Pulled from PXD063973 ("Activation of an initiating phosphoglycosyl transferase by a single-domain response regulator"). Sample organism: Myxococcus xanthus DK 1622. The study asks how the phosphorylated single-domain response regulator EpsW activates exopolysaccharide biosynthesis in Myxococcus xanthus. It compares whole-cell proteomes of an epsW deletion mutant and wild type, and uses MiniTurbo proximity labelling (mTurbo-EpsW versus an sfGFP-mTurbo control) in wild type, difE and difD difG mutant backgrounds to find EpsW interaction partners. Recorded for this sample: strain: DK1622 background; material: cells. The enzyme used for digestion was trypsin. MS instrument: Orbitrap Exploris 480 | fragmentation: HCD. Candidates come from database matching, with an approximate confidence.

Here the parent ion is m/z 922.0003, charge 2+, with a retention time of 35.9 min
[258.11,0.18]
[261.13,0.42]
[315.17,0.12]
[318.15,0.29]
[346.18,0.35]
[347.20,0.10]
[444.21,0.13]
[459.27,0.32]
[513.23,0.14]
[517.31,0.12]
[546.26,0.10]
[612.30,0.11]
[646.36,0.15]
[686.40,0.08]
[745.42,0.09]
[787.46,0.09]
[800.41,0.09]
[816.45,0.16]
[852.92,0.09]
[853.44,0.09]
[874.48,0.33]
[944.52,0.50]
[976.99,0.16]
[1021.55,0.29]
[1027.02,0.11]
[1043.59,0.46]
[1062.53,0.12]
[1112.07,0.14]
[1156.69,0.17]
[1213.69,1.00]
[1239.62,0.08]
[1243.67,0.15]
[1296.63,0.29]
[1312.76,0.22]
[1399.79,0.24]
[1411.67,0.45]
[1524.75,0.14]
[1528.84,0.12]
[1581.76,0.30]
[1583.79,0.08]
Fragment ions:
* 347.20 = y3 +ATR
* 517.31 = y5 +GL
* 646.36 = y6 +E
* 745.42 = y7 +V
* 816.45 = y8 +A
* 944.52 = y9 +Q
* 1043.59 = y10 +V
* 1213.69 = y12 +GL
* 1312.76 = y13 +V
* 1399.79 = y14 +S
* 1528.84 = y15 +E
* 315.17 = b3 +SVQ
* 444.21 = b4 +E
* 800.41 = b8
* 513.23 = b5-H2O
* 612.30 = b6-H2O
* 258.11 = internal QE
Possible sequences: {"SVQESVGLVQAVEGLATR": "99%"}
Modified residues: none | Calculated monoisotopic mass: 1841.9847 Da | Precursor error: +0.7 ppm | Share of listed intensity explained: 46% | Bonds covered: 11 of 17 | Source protein: Chemotaxis protein (HNV28_22430, A0A7Y4IL09) | Species: Myxococcus xanthus | Order not shown by the fragments: S1-Q3, G7-L8, G14-L15, A16-R18